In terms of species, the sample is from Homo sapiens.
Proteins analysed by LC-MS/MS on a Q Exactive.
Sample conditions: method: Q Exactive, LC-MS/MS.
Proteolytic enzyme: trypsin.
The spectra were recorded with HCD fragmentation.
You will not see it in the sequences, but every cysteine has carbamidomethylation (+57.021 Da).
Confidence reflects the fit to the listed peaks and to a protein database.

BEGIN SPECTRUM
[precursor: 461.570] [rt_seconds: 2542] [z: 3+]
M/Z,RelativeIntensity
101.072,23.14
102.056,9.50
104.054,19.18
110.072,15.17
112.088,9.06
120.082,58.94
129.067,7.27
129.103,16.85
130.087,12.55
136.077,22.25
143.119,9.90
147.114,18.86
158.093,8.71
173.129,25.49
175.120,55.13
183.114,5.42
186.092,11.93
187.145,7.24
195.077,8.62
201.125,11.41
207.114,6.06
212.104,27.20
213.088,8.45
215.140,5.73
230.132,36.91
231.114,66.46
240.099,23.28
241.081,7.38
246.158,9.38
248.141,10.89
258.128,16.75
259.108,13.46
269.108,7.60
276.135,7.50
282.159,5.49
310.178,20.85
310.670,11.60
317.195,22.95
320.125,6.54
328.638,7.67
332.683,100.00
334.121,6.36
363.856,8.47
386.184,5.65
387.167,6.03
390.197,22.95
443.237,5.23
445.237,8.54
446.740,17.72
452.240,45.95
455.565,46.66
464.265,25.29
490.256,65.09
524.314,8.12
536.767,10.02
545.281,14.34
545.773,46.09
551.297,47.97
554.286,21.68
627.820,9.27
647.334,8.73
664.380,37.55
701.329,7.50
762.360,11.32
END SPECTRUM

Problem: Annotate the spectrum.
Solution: 175.120 = y1 | 282.159 = y4++ | 332.683 = y5++ | 390.197 = y6++ | 446.740 = y7++ | 490.256 = y8++ | 554.286 = y9++ | 627.820 = y10++ | 276.135 = b2 | 158.093 = y1-NH3 | 445.237 = y3-NH3 | 647.334 = y5-NH3 | 762.360 = y6-NH3 | 545.281 = y9-H2O++ | 545.773 = y9-NH3++ | 258.128 = b2-H2O | 259.108 = b2-NH3 | 386.184 = b3-H2O | 387.167 = b3-NH3 | 701.329 = b6-H2O | 101.072 = a1 | 248.141 = a2 | 455.565 = precursor-H2O+++ | 173.129 = int. SL-CO | 183.114 = int. SL-H2O | 201.125 = int. SL | 104.054 = immonium M | 112.088 = immonium R-NH3 | 120.082 = immonium F

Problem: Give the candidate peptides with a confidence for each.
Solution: QFQSLDTTMRR [99%]

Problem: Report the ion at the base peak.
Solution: m/z 332.683 is assigned as y5++, that is, the last 5 residues (TTMRR), charge 2+.

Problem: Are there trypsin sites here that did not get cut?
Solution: Cleavage did not occur after R10; the total is 1.

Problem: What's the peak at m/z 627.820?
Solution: For m/z 627.820, the assignment is y10++: the last 10 residues (FQSLDTTMRR), charge 2+.

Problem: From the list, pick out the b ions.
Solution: b2.